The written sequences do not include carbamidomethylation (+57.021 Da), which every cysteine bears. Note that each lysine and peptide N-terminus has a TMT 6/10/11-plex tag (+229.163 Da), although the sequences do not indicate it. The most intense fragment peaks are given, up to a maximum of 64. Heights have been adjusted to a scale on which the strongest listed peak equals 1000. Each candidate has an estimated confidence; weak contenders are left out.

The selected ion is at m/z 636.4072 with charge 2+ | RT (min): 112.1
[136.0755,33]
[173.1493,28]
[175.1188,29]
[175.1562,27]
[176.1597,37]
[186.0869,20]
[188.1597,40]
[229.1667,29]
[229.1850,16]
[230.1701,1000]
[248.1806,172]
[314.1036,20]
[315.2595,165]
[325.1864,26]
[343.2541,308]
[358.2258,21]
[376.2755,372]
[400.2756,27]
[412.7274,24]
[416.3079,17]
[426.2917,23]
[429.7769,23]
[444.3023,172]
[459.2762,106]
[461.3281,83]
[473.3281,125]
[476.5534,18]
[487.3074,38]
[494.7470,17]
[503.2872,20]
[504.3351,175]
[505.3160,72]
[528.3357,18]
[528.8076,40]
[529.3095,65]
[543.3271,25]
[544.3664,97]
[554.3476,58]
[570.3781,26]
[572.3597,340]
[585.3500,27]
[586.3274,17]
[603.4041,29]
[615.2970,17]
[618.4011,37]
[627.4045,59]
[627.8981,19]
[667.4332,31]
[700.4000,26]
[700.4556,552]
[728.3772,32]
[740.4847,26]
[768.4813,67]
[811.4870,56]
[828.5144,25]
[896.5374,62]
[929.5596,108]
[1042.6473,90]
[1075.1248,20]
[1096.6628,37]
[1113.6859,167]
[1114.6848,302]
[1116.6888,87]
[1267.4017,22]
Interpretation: LTQPVQK (prob. 0.99)
Chemical formula: C52[13C]8H104N12[15N]2O15 | Theoretical neutral mass: 1270.8015 Da | Bonds covered: 6 of 6 | Species: Homo sapiens | Neutral mass: 1270.800 Da | Order taken from the database: none
Fragment ions:
whole tag: 230.1701
a1: 315.2595
int(QPV): 325.1864
b1: 343.2541
y1: 376.2755
a2: 416.3079
b2-H2O: 426.2917
b2: 444.3023
y2-NH3: 487.3074
y2: 504.3351
a3: 544.3664
b3-H2O: 554.3476
b3: 572.3597
y3: 603.4041
p-H2O^2: 627.4045
p-NH3^2: 627.8981
y4: 700.4556
a5: 740.4847
b5: 768.4813
y5-NH3: 811.4870
y5: 828.5144
b6: 896.5374
y6: 929.5596

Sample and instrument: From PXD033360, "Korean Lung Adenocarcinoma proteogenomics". The sample was sourced from Homo sapiens. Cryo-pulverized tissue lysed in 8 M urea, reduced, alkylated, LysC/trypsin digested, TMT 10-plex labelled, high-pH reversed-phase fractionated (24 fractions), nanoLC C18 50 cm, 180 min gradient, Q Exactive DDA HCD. Experimental condition: material: lung tissue; clinical group: never-smoker lung adenocarcinoma without EGFR or ALK alteration; extract: tryptic peptides, high-pH reversed-phase fraction, global proteome; fraction: 16. Digestion was done with trypsin. The measurements used Q Exactive as the mass spectrometer and HCD for fragmentation.